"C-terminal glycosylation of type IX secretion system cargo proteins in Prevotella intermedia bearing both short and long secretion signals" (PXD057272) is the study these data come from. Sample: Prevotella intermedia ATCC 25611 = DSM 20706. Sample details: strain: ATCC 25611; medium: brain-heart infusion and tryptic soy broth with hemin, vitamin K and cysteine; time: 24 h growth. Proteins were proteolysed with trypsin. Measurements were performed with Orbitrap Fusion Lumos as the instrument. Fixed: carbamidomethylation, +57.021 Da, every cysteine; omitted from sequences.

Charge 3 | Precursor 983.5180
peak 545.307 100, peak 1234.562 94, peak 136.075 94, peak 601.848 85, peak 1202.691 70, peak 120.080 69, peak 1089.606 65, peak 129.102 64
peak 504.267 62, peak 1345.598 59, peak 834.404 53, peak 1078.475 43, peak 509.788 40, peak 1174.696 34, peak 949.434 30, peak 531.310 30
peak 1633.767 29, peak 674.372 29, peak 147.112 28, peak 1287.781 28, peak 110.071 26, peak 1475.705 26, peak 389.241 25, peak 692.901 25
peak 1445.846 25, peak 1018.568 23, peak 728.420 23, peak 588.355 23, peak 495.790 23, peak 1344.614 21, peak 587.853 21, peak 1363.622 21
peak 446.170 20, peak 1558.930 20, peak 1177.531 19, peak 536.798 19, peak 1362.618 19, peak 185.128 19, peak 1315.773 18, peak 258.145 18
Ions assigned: [(147.11, "y1 +K"), (389.24, "y3 +LE"), (504.27, "y4 +D"), (674.37, "y6 +GI"), (834.40, "y7 +C"), (949.43, "y8 +D"), (1078.48, "y9 +E"), (1177.53, "y10 +V"), (1234.56, "y11 +G"), (1362.62, "y12 +Q"), (1475.71, "y13 +I"), (1633.77, "y15 +SA"), (1018.57, "b8"), (509.79, "b8^2+"), (1089.61, "b9 +A"), (545.31, "b9^2+"), (1202.69, "b10 +L"), (601.85, "b10^2+"), (1315.77, "b11 +I"), (129.10, "y1-18"), (258.15, "y2-18"), (1344.61, "y12-18"), (1345.60, "y12-17"), (536.80, "b9-17^2+"), (692.90, "b12-18^2+"), (728.42, "b13-18^2+"), (1174.70, "a10"), (1287.78, "a11"), (185.13, "internal LA"), (446.17, "internal DCGI"), (136.08, "imm. Y"), (1363.62, "y12 isotope")]
Assignment: KLDRYTQLALISAIQGVEDCGIDLEK, 0.99
Elemental formula: C128H214N34O43S
Share of listed intensity explained: 85%
Cleavages seen: 15 of 25
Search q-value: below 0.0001
From protein: 3-oxoacyl-[acyl-carrier-protein] synthase 2 (fabF, A0A2D3LI89)
Position in protein: 70-95
Organism: Prevotella intermedia
Neutral mass: 2947.532 Da